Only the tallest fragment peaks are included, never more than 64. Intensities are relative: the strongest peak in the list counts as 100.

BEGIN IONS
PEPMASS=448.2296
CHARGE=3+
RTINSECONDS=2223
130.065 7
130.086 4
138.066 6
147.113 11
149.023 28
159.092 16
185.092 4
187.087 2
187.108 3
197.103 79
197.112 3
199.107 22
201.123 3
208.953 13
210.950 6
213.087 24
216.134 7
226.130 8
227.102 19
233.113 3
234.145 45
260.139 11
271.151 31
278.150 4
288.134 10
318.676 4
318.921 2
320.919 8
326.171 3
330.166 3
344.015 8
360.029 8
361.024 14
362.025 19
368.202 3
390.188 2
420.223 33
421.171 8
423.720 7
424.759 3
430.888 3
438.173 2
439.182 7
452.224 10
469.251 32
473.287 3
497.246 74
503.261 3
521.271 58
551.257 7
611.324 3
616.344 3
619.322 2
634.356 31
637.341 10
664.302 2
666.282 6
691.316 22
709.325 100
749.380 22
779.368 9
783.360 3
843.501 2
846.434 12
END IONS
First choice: (cam)-GRPEPDITWSK
Certainty: 0.75
Also possible: none
Observed mass: 1341.667 Da
Assigned peaks:
130.086 → y1-17
147.113 → y1
159.092 → immonium W
185.092 → int PD-28
199.107 → int PE-28
213.087 → int PD
216.134 → y2-18
227.102 → int PE
234.145 → y2
260.139 → int TW-28
271.151 → b2
288.134 → int TW
326.171 → int PDI
330.166 → int DIT
368.202 → b3
420.223 → y3
423.720 → y7^2
439.182 → int PEPD
469.251 → a4
497.246 → b4
503.261 → y4-18
521.271 → y4
616.344 → y5-18
634.356 → y5
691.316 → b6-18
709.325 → b6
749.380 → y6
846.434 → y7

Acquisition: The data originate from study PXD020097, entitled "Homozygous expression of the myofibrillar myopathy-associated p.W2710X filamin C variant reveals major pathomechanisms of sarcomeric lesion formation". The origin of the sample is Mus musculus. The study examines homozygous knock-in mice carrying the myofibrillar myopathy-associated filamin C p.W2711X truncation to uncover mechanisms of sarcomeric lesion formation. Type I and type II fibers were laser-microdissected from soleus muscle of homozygous and wild-type mice and compared by label-free spectral-counting proteomics. Laser microdissection of type I and II soleus fiber sarcoplasm; formic acid lysis, reduction/alkylation, tryptic digestion; ~200 ng peptides on UltiMate 3000 nano LC coupled to Q Exactive, label-free DDA; Mascot search, spectral counting. Recorded for this sample: material: soleus muscle fiber sarcoplasm, laser-microdissected; extract: tryptic digest. Digestion of the proteins employed trypsin. Spectra were acquired on Q Exactive.